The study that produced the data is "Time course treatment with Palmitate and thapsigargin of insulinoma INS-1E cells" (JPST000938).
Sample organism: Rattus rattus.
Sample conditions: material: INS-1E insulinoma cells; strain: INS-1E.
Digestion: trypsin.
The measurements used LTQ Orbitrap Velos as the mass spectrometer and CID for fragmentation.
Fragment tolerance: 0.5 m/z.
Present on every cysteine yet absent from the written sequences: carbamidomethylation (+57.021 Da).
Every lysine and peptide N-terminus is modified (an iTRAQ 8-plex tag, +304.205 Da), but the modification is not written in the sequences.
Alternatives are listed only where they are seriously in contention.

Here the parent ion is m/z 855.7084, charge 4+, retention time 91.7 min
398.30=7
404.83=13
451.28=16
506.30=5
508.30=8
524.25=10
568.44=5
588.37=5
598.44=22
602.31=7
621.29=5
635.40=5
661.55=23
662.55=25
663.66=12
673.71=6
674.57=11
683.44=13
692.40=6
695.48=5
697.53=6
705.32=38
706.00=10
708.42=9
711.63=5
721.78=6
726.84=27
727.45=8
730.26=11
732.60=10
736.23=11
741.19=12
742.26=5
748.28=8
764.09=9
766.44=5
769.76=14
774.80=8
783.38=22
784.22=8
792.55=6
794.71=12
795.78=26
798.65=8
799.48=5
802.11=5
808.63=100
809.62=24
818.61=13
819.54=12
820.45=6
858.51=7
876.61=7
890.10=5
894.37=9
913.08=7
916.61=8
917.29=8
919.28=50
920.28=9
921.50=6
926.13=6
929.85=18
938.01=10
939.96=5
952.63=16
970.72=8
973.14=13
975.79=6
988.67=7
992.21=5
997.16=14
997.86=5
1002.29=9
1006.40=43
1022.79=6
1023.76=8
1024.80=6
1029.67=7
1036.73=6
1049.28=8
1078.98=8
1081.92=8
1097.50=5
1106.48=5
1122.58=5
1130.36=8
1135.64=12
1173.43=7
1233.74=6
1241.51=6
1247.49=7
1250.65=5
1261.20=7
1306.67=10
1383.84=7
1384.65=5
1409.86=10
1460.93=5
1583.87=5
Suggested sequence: SLSLLSTETM[+15.9949]SILQDAPACCLPLFK
Chance of being right: 0.99
Modifications: oxidation on M10
Formula: C136[13C]14H251N35[15N]2O46S3
Monoisotopic mass: 3418.8011 Da
Intensity explained: 41%
Protein: Meiosis regulator and mRNA stability factor 1 (Marf1, Q8VIG2)
Residues: 872-896
Residues whose order the peaks leave open: S1-L4, S6-E8, T9-M10, L13-Q14, P17-L21
Assignments: {"404.83": "y4(2+)", "451.28": "y1", "598.44": "y2", "705.32": "b4", "711.63": "y3", "741.19": "y10(2+)", "783.38": "b12-18(2+)", "792.55": "b12(2+)", "808.63": "y4", "809.62": "y4 isotope", "818.61": "b5", "913.08": "b14(2+)", "919.28": "y13(2+)", "970.72": "b15(2+)", "975.79": "y14(2+)", "988.67": "b7-18", "997.16": "b16-18(2+)", "1006.40": "b16(2+) or b7", "1135.64": "b8", "1306.67": "b21(2+)", "1383.84": "b10", "1384.65": "b10 isotope", "1409.86": "y9", "1583.87": "b12"}